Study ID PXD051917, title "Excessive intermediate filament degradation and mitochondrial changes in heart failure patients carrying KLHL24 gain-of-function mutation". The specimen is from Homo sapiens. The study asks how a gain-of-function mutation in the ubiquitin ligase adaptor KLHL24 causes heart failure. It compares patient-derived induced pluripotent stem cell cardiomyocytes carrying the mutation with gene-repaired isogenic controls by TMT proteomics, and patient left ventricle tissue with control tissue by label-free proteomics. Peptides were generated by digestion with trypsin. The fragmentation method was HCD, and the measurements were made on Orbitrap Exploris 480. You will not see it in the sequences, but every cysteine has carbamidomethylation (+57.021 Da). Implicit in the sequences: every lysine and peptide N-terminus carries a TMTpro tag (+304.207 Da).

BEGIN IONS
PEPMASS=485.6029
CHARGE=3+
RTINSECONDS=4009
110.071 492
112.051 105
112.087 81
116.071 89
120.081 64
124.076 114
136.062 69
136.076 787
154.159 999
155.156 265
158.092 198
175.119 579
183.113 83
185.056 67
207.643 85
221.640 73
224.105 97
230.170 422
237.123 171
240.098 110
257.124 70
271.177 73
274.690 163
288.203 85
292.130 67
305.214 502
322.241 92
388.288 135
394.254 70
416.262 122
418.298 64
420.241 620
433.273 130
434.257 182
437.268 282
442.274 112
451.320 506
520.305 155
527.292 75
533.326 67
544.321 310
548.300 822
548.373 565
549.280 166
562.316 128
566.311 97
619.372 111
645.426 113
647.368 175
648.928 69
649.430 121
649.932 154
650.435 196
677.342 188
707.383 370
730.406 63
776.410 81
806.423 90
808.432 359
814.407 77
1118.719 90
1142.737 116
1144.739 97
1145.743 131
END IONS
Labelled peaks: imm. R-NH3 (112.087) | imm. Y (136.076) | y1-NH3 (158.092) | y1 (175.119) | y2-NH3 (271.177) | y2 (288.203) | cleaved tag (305.214) | y3 (416.262) | b1 (420.241) | a2 (520.305) | y4-NH3 (527.292) | y4 (544.321) | b2 (548.300) | a3 (619.372) | b3 (647.368) | y5 (707.383) | b4-H2O (730.406) | y6 (808.432)
Proposed peptide: DQVTYQQLR (0.99)
Mods: only the fixed ones | Formula: C57[13C]7H104N16[15N]2O20 | Theoretical neutral mass: 1453.7850 Da | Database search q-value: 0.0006 | Protein match: Epiplakin (EPPK1, P58107) | Neutral mass: 1453.787 Da